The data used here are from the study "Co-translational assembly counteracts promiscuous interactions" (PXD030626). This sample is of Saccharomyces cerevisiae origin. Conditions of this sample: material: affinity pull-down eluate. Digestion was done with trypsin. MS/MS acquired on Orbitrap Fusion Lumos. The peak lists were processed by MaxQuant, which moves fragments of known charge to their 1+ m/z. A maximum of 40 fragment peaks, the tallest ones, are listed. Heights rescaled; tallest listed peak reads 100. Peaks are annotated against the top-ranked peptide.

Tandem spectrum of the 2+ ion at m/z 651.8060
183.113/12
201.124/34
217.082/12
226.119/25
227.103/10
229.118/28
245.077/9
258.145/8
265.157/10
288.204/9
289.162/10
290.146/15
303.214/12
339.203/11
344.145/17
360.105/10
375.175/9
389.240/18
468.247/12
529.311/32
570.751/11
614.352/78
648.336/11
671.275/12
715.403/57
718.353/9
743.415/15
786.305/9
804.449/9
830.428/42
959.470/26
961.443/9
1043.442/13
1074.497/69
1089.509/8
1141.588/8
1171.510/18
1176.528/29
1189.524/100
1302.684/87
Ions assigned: 389.240 [y3], 614.352 [y5], 715.403 [y6], 830.428 [y7], 959.470 [y8], 1074.497 [y9], 1189.524 [y10], 229.118 [b2], 344.145 [b3], 258.145 [y2-H2O], 1171.510 [y10-H2O], 201.124 [a2], 217.082 [DT internal], 226.119 [PQ internal], 245.077 [DE internal], 339.203 [PQL internal], 360.105 [DDE internal], 468.247 [PQLE internal]
Top hit: IDDEDTPQLEK
Certainty: 99%
Elemental formula: C54H87N13O24; Error: -1.0 ppm; Cleavages seen: 7 of 10; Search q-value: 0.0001; Protein: DNA polymerase delta catalytic subunit (POL3, P15436)